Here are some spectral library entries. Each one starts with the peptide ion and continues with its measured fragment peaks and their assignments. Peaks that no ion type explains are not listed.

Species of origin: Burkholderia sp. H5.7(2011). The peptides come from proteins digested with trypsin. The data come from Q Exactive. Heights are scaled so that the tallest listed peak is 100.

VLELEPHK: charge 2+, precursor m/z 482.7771
70.07(35) [P immonium]
72.08(100) [V immonium]
84.04(8) [E-H2O immonium]
84.08(29) [K-NH3 immonium]
86.10(94) [L/I immonium]
101.11(2) [K immonium]
102.06(8) [E immonium]
110.07(21) [H immonium]
129.10(44) [y1-H2O]
130.09(7) [y1-NH3]
147.11(14) [y1]
185.16(97) [a2]
213.16(33) [b2]
215.14(12) [internal LE-CO]
235.12(15) [internal PH]
243.13(10) [internal LE]
266.16(2) [y2-H2O]
284.17(10) [y2]
342.20(8) [b3]
363.21(9) [y3-H2O]
367.69(4) [y6-H2O^2+]
381.22(64) [y3]
433.24(9) [y7^2+]
492.26(6) [y4-H2O]
510.27(4) [y4]
623.35(24) [y5]
734.38(20) [y6-H2O]
752.39(60) [y6]
865.48(17) [y7]
Probability correct: 99%